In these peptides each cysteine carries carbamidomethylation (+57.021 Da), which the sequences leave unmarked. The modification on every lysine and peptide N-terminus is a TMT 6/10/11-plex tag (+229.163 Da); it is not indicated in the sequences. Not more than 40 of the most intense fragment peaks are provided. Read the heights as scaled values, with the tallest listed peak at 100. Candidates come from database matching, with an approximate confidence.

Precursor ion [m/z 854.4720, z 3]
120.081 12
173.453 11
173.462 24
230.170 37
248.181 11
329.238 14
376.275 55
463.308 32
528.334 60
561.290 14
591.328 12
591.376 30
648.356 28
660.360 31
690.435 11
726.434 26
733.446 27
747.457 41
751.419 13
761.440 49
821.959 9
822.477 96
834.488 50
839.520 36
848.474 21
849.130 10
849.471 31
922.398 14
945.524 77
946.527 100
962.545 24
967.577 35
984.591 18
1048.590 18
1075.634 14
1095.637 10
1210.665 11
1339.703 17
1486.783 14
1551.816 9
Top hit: QGLPTLQQDEFLQSGVQSK (high)
Elemental formula: C107[13C]8H187N27[15N]2O36; Calculated monoisotopic mass: 2560.3903 Da; Precursor mass error: +1.5 ppm; Intensity explained: 51%; Cleavages seen: 14 of 18; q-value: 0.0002; Species: Homo sapiens; Order not shown by the fragments: Q1-L3, P4-T5, V16-Q17
Assignments: 120.081 imm. F; 230.170 tag ion; 376.275 y1; 463.308 y2; 528.334 b3; 690.435 y4; 726.434 b5; 747.457 y5; 834.488 y6; 839.520 b6; 848.474 prec-H2O(3+); 945.524 y7-NH3; 962.545 y7; 967.577 b7; 1075.634 y8; 1095.637 b8; 1210.665 b9; 1339.703 b10; 1486.783 b11

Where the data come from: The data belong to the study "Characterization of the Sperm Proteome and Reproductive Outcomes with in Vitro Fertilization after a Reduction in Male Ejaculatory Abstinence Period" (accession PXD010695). The origin of the sample is Homo sapiens. Experimental condition: material: sperm from semen; clinical group: normal. Cleaved with trypsin. Instrument used: Orbitrap Fusion. Fragmentation used: HCD.